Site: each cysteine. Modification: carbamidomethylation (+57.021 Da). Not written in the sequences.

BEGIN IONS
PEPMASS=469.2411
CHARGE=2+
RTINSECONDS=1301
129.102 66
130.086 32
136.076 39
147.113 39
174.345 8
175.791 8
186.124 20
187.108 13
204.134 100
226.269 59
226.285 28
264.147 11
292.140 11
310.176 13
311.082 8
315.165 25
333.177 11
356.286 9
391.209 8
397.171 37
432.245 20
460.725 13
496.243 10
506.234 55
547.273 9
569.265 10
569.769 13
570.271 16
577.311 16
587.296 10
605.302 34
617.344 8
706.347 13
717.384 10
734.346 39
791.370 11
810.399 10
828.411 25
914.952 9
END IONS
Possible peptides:
- HT(-18.01)AVDVEGK | 85%
- anything else | 15%
Modifications: dehydration on T2; Chemical formula: C40H64N12O14; Calculated mass: 936.4665 Da; Error: +1.2 ppm; Backbone bonds with an ion: 7 of 8; Source protein: glutamate--tRNA ligase (CHLRE_11g467547v5, A8JF35); Taxon: Chlamydomonas reinhardtii; Measured neutral mass: 936.468 Da
Explained peaks: y1 = 147.11, y2 = 204.13, y3 = 333.18, y4 = 432.25, y5 = 547.27, y7 = 717.38, b3 = 292.14, b4 = 391.21, b5 = 506.23, b6 = 605.30, b7 = 734.35, b8 = 791.37, y1-H2O = 129.10, y1-NH3 = 130.09, y2-H2O = 186.12, y2-NH3 = 187.11, y3-H2O = 315.17, b6-H2O = 587.30, a3 = 264.15, a6 = 577.31, a7 = 706.35, p-NH3^2+ = 460.73

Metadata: Species listed for the study: Synechocystis sp. PCC 6803 and Chlamydomonas reinhardtii. Experimental condition: extract: co-immunoprecipitation eluate, in-gel trypsin digest. Enzyme used for proteolysis: trypsin. Fragmented using HCD.